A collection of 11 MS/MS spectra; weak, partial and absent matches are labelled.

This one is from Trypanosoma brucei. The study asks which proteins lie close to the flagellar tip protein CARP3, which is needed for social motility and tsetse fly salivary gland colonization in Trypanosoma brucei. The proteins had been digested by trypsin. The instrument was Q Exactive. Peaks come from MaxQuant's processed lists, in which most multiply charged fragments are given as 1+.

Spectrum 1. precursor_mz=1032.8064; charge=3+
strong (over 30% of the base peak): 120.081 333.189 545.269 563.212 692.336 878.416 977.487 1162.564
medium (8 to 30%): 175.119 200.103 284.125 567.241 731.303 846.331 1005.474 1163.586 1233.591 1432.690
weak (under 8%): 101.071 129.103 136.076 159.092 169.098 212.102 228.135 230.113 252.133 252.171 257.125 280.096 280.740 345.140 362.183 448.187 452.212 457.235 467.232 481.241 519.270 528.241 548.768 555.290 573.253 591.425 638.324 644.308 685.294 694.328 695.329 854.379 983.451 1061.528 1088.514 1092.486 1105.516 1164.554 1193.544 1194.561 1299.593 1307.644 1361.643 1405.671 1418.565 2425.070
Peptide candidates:
1. C[Trioxidation]KPADPADPTSSEAFVAQAGQVWFPDSAR, 0.80
Fragment assignments: {"Q immonium": 101.071, "F immonium": 120.081, "W immonium": 159.092, "int PA": 169.098, "y1": 175.119, "int AQ": 200.103, "int QV": 228.135, "int QAG": 257.125, "b2": 280.096, "int PAD": 284.125, "y3": 333.189, "b4": 448.187, "int PADPA": 452.212, "y5-17": 528.241, "y5": 545.269, "b5": 563.212, "int PADPAD": 567.241, "int PTSSEA": 573.253, "y6": 692.336, "b7": 731.303, "b8": 846.331, "y7": 878.416, "y8": 977.487, "y9-17": 1088.514, "y10": 1162.564, "y11": 1233.591, "b14": 1418.565, "y13": 1432.690}

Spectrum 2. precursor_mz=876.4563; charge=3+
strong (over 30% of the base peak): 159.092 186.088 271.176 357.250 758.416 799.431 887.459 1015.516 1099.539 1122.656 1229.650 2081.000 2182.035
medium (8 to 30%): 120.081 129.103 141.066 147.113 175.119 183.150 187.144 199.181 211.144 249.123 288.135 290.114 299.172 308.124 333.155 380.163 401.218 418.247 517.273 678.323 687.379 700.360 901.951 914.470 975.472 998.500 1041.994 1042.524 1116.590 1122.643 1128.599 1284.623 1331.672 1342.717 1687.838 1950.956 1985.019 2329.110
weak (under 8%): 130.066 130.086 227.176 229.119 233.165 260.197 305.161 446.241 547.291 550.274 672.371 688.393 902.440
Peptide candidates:
1. RVEESVVN[Deamidated]QGWITLQEAGINLDR, 0.90
2. RVEESVVNQ[Deamidated]GWITLQEAGINLDR, 0.10
Mass error: +4.6 ppm; Bonds covered: 12 of 22; Organism: Escherichia coli
Fragment assignments, taking the likeliest candidate: {"b2-17^2": 120.081, "W immonium": 159.092, "y1": 175.119, "b4-17^2": 249.123, "int WIT": 401.218, "y4": 517.273, "b10^2": 550.274, "a6": 672.371, "y6": 687.379, "b6": 700.360, "y7": 758.416, "b7": 799.431, "y8": 887.459, "y9-17": 998.500, "y9": 1015.516, "b9": 1042.524, "b10": 1099.539, "y10": 1128.599, "y11": 1229.650}

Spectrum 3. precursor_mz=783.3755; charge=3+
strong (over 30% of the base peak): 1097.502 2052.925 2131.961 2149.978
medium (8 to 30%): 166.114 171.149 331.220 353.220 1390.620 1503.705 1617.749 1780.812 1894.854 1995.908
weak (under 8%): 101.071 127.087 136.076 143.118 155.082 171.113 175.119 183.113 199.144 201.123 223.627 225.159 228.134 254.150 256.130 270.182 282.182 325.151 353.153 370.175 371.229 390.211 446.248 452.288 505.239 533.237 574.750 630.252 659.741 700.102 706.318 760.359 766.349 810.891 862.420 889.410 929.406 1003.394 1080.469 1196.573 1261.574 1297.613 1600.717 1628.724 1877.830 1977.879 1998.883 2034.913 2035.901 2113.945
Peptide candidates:
1. VVPGTNYNLEIQC[Carbamidomethyl]GM[Oxidation]ID[Dehydrated]DRR, 0.85
Mass error: -0.1 ppm; Bonds covered: 13 of 19; Organism: Trypanosoma brucei
Fragment assignments: {"Q immonium": 101.071, "int PG-28": 127.087, "Y immonium": 136.076, "int PG": 155.082, "y2^2": 166.114, "a2": 171.149, "y1": 175.119, "b2": 199.144, "y3^2": 223.627, "int NL": 228.134, "int VPG": 254.150, "int PGT": 256.130, "y2": 331.220, "b4": 353.220, "int PGTN": 370.175, "y3": 446.248, "int NYNL": 505.239, "int PGTNY": 533.237, "y9^2": 574.750, "y10": 1261.574, "y11": 1390.620, "y12": 1503.705, "y13-17": 1600.717, "y13": 1617.749, "y14": 1780.812, "y15-17": 1877.830, "y15": 1894.854, "y16-18": 1977.879, "y16": 1995.908, "y17-18": 2034.913, "y17-17": 2035.901, "y17": 2052.925, "y18-18": 2131.961, "y18": 2149.978}

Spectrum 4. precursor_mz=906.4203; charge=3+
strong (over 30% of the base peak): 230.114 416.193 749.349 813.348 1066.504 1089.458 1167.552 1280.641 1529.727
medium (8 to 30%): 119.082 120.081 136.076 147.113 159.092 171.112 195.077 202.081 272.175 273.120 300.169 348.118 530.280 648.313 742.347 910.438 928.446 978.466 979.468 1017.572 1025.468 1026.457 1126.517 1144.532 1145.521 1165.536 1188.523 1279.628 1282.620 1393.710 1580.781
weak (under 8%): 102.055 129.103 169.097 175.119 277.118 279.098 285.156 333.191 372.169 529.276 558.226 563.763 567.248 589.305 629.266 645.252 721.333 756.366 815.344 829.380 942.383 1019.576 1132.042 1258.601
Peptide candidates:
1. AYHEQLSVSEISNAVFEPASM[Dioxidation]M[Oxidation]TK, 0.90
Mass error: +1.1 ppm; Bonds covered: 13 of 23; Organism: Trypanosoma brucei
Fragment assignments: {"E immonium": 102.055, "F immonium": 120.081, "y1-18": 129.103, "Y immonium": 136.076, "y1": 147.113, "int SNA": 273.120, "int NAV": 285.156, "b3": 372.169, "y4": 558.226, "b10-18^2": 563.763, "b5": 629.266, "y5": 645.252, "b13-17^2": 721.333, "b6": 742.347, "y7-64": 749.349, "b14-18^2": 756.366, "y7": 813.348, "b7": 829.380, "b8-18": 910.438, "b8": 928.446, "y8": 942.383, "y9": 1089.458, "b10-18": 1126.517, "b10": 1144.532, "y10": 1188.523, "b14": 1529.727}

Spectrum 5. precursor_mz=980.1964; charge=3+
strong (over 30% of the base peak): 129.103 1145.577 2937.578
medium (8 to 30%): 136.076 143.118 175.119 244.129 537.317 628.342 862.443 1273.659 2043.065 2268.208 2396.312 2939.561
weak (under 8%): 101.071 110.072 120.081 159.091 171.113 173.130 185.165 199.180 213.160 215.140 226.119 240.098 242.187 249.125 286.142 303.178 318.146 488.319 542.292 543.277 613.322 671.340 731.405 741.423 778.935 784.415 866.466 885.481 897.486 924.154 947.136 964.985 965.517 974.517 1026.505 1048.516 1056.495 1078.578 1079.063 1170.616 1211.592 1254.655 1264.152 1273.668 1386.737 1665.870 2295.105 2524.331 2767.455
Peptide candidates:
1. GIDKQ[Deamidated]GALLLEQDGIIKPWMGGEISLR, 0.85
Mass error: +1.4 ppm; Bonds covered: 15 of 26; Organism: Escherichia coli
Fragment assignments: {"Q immonium": 101.071, "a2": 143.118, "W immonium": 159.091, "b2": 171.113, "y1": 175.119, "int IK": 242.187, "int DK": 244.129, "b3": 286.142, "y4": 488.319, "b5": 543.277, "y11-18^2": 628.342, "b7": 671.340, "y7": 731.405, "y13-18^2": 741.423, "y14^2": 778.935, "b8": 784.415, "y8": 862.443, "y17^2": 964.985, "prec-17^3": 974.517, "y9": 1048.516, "y10": 1145.577, "y23-17^2": 1254.655, "y11": 1273.668, "y12": 1386.737, "y20": 2268.208, "y22": 2396.312}

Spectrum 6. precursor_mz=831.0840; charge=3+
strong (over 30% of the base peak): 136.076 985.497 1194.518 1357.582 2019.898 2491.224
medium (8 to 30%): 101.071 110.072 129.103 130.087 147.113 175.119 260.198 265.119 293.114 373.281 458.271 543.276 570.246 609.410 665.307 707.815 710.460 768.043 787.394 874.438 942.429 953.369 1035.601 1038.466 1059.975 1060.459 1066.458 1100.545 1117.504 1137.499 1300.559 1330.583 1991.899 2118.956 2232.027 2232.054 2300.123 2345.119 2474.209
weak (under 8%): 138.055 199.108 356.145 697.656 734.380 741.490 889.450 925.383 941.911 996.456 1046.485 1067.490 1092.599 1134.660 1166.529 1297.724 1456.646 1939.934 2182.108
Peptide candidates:
1. YEEAH[Carbamidomethyl]EHLQYVTSHTHVLLK, 0.35
2. YEEAHEH[Carbamidomethyl]LQYVTSHTHVLLK, 0.30
Fragment assignments, taking the likeliest candidate: {"Q immonium": 101.071, "H immonium": 110.072, "y1-18": 129.103, "y1-17": 130.087, "Y immonium": 136.076, "y1": 147.113, "y2": 260.198, "a2": 265.119, "b2": 293.114, "y3": 373.281, "y5": 609.410, "y6": 710.460, "a7": 925.383, "b15^2": 941.911, "b7": 953.369, "y9": 1035.601, "a8": 1038.466, "b17^2": 1059.975, "b8": 1066.458, "y10": 1134.660, "a9": 1166.529, "b9": 1194.518, "y11": 1297.724, "b10": 1357.582, "b11": 1456.646, "a16": 1991.899, "b16": 2019.898, "b17": 2118.956, "y18-17": 2182.108, "b18": 2232.054, "b19": 2345.119, "prec": 2491.224}

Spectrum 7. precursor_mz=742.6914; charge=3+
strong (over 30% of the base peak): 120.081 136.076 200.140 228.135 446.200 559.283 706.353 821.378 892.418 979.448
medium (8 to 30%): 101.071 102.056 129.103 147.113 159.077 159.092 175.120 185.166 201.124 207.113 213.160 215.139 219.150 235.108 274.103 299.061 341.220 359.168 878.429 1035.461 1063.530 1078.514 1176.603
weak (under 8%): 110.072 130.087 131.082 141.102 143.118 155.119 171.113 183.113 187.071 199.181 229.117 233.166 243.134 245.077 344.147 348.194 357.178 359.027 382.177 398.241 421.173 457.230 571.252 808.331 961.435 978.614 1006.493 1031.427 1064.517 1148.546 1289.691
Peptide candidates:
1. NILGYTDEELVSADFISD[Dehydrated]SR, 0.65
2. NILGYTDEELVSADFISDS[Dehydrated]R, 0.20
Organism: Trypanosoma brucei
Fragment assignments, taking the likeliest candidate: {"E immonium": 102.056, "F immonium": 120.081, "int SA-28": 131.082, "Y immonium": 136.076, "int LG-28": 143.118, "int SA": 159.077, "int LG": 171.113, "y1": 175.120, "int IS-18": 183.113, "int LV-28": 185.166, "int AD": 187.071, "a2": 200.140, "int IS": 201.124, "int LV": 213.160, "int EL-28": 215.139, "b2": 228.135, "int EL": 243.134, "int DE": 245.077, "int SAD": 274.103, "b3": 341.220, "int FIS": 348.194, "y3": 359.168, "b4": 398.241, "int SADF": 421.173, "y4": 446.200, "y5": 559.283, "y6": 706.353, "y7": 821.378, "y8": 892.418, "y9-18": 961.435, "y9": 979.448, "b9": 1035.461, "y10": 1078.514, "b10": 1148.546}

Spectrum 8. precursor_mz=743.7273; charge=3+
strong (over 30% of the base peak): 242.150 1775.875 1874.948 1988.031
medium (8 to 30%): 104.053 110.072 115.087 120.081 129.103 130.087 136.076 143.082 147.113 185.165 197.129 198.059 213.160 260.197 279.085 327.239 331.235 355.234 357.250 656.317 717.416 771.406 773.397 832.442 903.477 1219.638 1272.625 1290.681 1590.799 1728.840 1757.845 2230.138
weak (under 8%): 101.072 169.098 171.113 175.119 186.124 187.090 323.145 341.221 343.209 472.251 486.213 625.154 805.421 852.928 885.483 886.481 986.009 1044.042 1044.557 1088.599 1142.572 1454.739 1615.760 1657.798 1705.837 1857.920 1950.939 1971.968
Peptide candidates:
1. AAVIVANHYAMK[Carbamidomethyl]ADSGLEALK, 0.90
Mass error: -1.0 ppm; Bonds covered: 15 of 20; Organism: Trypanosoma brucei
Fragment assignments: {"M immonium": 104.053, "H immonium": 110.072, "a2": 115.087, "y1-18": 129.103, "y1-17": 130.087, "Y immonium": 136.076, "b2": 143.082, "y1": 147.113, "int AV": 171.113, "int VI-28": 185.165, "int VI": 213.160, "b3": 242.150, "y2": 260.197, "int ANH": 323.145, "a4": 327.239, "y3": 331.235, "b4": 355.234, "int ANHY": 486.213, "y7": 717.416, "y8": 832.442, "y15^2": 852.928, "y9": 903.477, "y18-17^2": 986.009, "y10": 1088.599, "y11": 1219.638, "y12": 1290.681, "y14": 1590.799, "y16": 1775.875, "y17-17": 1857.920, "y17": 1874.948, "y18": 1988.031}

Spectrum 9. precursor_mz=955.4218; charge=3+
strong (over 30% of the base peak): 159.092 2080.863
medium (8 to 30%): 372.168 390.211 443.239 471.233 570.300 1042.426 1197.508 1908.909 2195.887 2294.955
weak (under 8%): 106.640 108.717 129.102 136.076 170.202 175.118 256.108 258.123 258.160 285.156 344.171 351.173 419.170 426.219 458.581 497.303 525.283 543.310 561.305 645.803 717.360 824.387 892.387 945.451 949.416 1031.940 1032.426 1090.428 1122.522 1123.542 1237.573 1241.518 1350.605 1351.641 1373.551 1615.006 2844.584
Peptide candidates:
1. GGAWVVVDPSINH[Carbamidomethyl]C[Carbamidomethyl]GAVEMYC[Carbamidomethyl]DGSAR, 0.20
2. GGAWVVVDPSINHC[Carbamidomethyl]GAVEM[Carbamidomethyl]YC[Carbamidomethyl]DGSAR, 0.10
Fragment assignments, taking the likeliest candidate: {"Y immonium": 136.076, "W immonium": 159.092, "y1": 175.118, "int AW": 258.123, "a4": 344.171, "b4": 372.168, "y4": 390.211, "a5": 443.239, "b5": 471.233, "b6": 570.300, "prec-18^3": 949.416, "y18-18^2": 1031.940, "y18-17^2": 1032.426, "y21^2": 1197.508, "y18": 2080.863, "y19": 2195.887, "y20": 2294.955}

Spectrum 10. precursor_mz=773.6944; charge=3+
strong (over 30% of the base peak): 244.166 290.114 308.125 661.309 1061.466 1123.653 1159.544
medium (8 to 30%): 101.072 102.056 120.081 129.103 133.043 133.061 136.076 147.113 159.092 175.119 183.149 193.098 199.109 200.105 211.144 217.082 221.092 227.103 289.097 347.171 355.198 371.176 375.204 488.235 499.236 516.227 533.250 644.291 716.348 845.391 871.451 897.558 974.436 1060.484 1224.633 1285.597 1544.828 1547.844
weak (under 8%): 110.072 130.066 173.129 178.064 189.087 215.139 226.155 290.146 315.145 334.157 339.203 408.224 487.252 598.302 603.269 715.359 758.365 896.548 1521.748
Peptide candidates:
1. QAFWQPLC[Carbamidomethyl]QVSEELDDQ[Deamidated]PK, 0.95
Mass error: +3.8 ppm; Bonds covered: 15 of 18; Organism: Trypanosoma brucei
Fragment assignments: {"a1": 101.072, "E immonium": 102.056, "F immonium": 120.081, "y1-18": 129.103, "C(cam) immonium": 133.043, "y1": 147.113, "W immonium": 159.092, "int PL-28": 183.149, "int SE-28": 189.087, "int Q[Deamidated]P-28": 199.109, "b2": 200.105, "int PL": 211.144, "int SE": 217.082, "y2-18": 226.155, "int Q[Deamidated]P": 227.103, "y2": 244.166, "int C[Carbamidomethyl]Q": 289.097, "int WQ": 315.145, "int FW": 334.157, "int QPL": 339.203, "b3": 347.171, "y3-18": 355.198, "int PLC[Carbamidomethyl]": 371.176, "y4": 488.235, "int QPLC[Carbamidomethyl]": 499.236, "b4-17": 516.227, "b4": 533.250, "int PLC[Carbamidomethyl]QV": 598.302, "y5": 603.269, "b5-17": 644.291, "b5": 661.309, "y6": 716.348, "b6": 758.365, "y7": 845.391, "b7": 871.451, "y8": 974.436, "y17^2": 1060.484, "y9": 1061.466, "b9": 1159.544}

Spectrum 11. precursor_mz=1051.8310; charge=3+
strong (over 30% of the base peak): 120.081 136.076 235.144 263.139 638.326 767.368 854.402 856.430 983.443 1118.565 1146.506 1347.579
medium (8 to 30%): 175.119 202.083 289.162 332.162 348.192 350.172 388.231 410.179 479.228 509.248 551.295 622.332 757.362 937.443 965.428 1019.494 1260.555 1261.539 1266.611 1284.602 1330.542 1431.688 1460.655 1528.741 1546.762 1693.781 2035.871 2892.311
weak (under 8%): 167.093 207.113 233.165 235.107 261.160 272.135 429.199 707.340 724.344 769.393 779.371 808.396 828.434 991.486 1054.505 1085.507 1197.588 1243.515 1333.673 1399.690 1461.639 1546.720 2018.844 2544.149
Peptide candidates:
1. YVSFLSAGH[Carbamidomethyl]VPTTEFLSNYESESYVNR, 0.70
Fragment assignments: {"F immonium": 120.081, "Y immonium": 136.076, "y1": 175.119, "int SN": 202.083, "int SF-28": 207.113, "int FL-28": 233.165, "int SF": 235.107, "a2": 235.144, "int FL": 261.160, "b2": 263.139, "y2-17": 272.135, "y2": 289.162, "b3-18": 332.162, "int SFL": 348.192, "b3": 350.172, "y3": 388.231, "int SAGH[Carbamidomethyl]": 410.179, "int PTTE": 429.199, "b4-18": 479.228, "y4": 551.295, "y5": 638.326, "y6": 767.368, "y7": 854.402, "y8-18": 965.428, "y8": 983.443, "b9": 1019.494, "b10": 1118.565, "y9": 1146.506, "y10-17": 1243.515, "y10": 1260.555, "y11": 1347.579, "b13-18": 1399.690, "y12": 1460.655, "b14-18": 1528.741, "b14": 1546.762, "y22": 2544.149}